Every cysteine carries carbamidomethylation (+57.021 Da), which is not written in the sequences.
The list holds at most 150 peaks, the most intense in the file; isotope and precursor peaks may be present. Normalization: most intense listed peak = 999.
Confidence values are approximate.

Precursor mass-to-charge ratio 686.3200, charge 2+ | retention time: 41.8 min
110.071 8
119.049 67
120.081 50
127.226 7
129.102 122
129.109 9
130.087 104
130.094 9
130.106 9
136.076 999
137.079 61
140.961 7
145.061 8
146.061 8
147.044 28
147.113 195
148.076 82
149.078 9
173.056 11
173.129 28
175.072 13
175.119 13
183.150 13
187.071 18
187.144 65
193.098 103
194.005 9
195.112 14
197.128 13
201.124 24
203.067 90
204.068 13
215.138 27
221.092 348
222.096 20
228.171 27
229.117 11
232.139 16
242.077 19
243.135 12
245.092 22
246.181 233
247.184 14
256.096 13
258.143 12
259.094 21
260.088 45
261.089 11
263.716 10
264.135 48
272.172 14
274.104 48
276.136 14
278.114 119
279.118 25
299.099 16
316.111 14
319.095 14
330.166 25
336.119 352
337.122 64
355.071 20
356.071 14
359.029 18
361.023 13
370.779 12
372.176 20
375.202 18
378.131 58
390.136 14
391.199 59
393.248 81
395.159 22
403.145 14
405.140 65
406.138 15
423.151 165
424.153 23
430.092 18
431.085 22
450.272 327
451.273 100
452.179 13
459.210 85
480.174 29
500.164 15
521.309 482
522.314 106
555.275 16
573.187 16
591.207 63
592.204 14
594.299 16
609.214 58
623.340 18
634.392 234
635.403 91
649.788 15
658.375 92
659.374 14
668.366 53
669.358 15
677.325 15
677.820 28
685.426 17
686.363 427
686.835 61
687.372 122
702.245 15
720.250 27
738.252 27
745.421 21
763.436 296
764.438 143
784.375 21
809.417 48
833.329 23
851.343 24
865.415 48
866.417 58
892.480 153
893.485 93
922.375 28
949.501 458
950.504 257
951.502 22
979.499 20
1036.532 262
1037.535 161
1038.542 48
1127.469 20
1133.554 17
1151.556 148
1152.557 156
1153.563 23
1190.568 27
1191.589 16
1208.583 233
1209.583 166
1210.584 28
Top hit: YGDSGEQ(deam)IAGFVK - 90%
Modified residues: deamidation on Q7 | Formula: C61H90N14O22 | Calculated monoisotopic mass: 1370.6354 Da | Precursor error: -7.3 ppm | Share of listed intensity explained: 76% | Cleavages seen: 12 of 12 | Taxon: Homo sapiens | Neutral mass: 1370.625 Da
Assigned peaks:
147.11,y(1)
246.18,y(2)
393.25,y(3)
450.27,y(4)
521.31,y(5)
634.39,y(6)
763.44,y(7)
892.48,y(8)
949.50,y(9)
1036.53,y(10)
1151.56,y(11)
1208.58,y(12)
221.09,b(2)
336.12,b(3)
423.15,b(4)
480.17,b(5)
609.21,b(6)
738.25,b(7)
851.34,b(8)
922.38,b(9)
129.10,y(1)-H2O
130.09,y(1)-NH3
228.17,y(2)-H2O
1133.55,y(11)-H2O
1190.57,y(12)-H2O
405.14,b(4)-H2O
591.21,b(6)-H2O
720.25,b(7)-H2O
833.33,b(8)-H2O
193.10,a(2)
395.16,a(4)
452.18,a(5)
677.33,p-H2O 2+
145.06,int(SG)
173.06,int(GD)
175.07,int(DS-CO)
187.07,int(GE)
203.07,int(DS)
215.14,int(Q(deam)I-CO)
242.08,int(GDS-H2O)
243.14,int(Q(deam)I)
259.09,int(EQ(deam))
260.09,int(GDS)
274.10,int(SGE)
276.14,int(AGF)
372.18,int(EQ(deam)I)
375.20,int(AGFV)
403.15,int(SGEQ(deam))
120.08,F immonium
136.08,Y immonium
137.08,Y immonium M+1
204.07,int(DS) M+1
222.10,b(2) M+1
247.18,y(2) M+1
261.09,int(GDS) M+1
337.12,b(3) M+1
424.15,b(4) M+1
451.27,y(4) M+1
522.31,y(5) M+1
764.44,y(7) M+1
893.49,y(8) M+1
950.50,y(9) M+1
951.50,y(9) M+2
1037.54,y(10) M+1
1038.54,y(10) M+2
1152.56,y(11) M+1
1153.56,y(11) M+2
1209.58,y(12) M+1
1210.58,y(12) M+2

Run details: Sample from Homo sapiens. Peptides were produced with trypsin as the protease. Precursors were fragmented using HCD.